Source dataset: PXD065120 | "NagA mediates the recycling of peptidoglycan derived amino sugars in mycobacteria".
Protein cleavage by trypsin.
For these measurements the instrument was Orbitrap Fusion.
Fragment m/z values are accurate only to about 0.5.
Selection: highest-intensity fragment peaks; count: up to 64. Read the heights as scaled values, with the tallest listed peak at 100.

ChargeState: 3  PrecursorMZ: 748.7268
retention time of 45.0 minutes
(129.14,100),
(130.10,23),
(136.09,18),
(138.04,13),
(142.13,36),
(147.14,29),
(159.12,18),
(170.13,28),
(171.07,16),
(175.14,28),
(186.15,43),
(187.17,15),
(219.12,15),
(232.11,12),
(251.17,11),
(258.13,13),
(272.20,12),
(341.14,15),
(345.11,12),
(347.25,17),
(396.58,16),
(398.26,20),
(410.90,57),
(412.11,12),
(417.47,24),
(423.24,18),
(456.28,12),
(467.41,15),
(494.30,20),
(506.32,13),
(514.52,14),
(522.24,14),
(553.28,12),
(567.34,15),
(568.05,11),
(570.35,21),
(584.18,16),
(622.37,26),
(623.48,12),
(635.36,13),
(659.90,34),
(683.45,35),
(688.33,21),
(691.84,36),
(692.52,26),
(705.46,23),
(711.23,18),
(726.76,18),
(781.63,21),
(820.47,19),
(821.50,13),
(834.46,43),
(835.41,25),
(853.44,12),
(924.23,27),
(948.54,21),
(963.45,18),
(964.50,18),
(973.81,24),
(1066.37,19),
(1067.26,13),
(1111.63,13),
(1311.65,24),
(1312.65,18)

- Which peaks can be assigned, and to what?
  147.14	y1 +K
347.25	y3 +AE
494.30	y4 +F
622.37	y5 +K
834.46	y7 +PD
948.54	y8 +N
1111.63	y9 +Y
1311.65	y11 +AE
781.63	y13 2+ +HI
924.23	y16 2+ +DAV
973.81	y17 2+ +V
1066.37	y19 2+ +GK
711.23	y19 3+
398.26	b4
683.45	b7 +DAV
820.47	b8 +H
410.90	b8 2+
467.41	b9 2+ +I
129.14	y1-H2O
258.13	y2-H2O
567.34	b11 2+ or b6-NH3
136.09	immonium Y
623.48	y5 13C
821.50	b8 13C
835.41	y7 13C
1312.65	y11 13C

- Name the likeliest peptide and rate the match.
  IGKVDAVHIAEYNPDKFAEK (near certain)